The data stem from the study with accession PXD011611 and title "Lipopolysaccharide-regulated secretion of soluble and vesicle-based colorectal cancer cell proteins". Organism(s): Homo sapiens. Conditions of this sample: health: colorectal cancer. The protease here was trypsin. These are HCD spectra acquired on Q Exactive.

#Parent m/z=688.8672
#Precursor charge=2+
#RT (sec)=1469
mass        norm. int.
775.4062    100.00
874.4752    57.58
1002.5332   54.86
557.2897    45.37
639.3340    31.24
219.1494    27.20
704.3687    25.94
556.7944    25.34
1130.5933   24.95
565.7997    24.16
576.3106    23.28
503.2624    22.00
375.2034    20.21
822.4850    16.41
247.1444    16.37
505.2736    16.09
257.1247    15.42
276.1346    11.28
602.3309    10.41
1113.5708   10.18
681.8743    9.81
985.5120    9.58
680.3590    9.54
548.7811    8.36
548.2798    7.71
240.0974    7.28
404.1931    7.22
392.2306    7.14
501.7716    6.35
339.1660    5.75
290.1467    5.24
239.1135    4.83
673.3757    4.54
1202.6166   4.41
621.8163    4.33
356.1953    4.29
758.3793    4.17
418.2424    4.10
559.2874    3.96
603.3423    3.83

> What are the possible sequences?
VFQQVAQASKDR - secure, 99%

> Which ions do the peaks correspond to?
290.15 → y2
418.24 → y3
505.27 → y4
576.31 → y5
704.37 → y6
775.41 → y7
874.48 → y8
1002.53 → y9
501.77 → y9++
1130.59 → y10
565.80 → y10++
639.33 → y11++
247.14 → b2
375.20 → b3
503.26 → b4
602.33 → b5
1202.62 → b11
559.29 → y5-NH3
758.38 → y7-NH3
985.51 → y9-NH3
1113.57 → y10-NH3
556.79 → y10-H2O++
557.29 → y10-NH3++
219.15 → a2
680.36 → prec-NH3++
257.12 → QQ internal
276.13 → FQ internal
356.20 → QQV internal
404.19 → FQQ internal

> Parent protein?
Plasminogen activator inhibitor 1 (SERPINE1, P05121), residues 42 to 53.

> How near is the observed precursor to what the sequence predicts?
The calculated m/z equals 688.8677; accordingly, the error equals -0.7 ppm.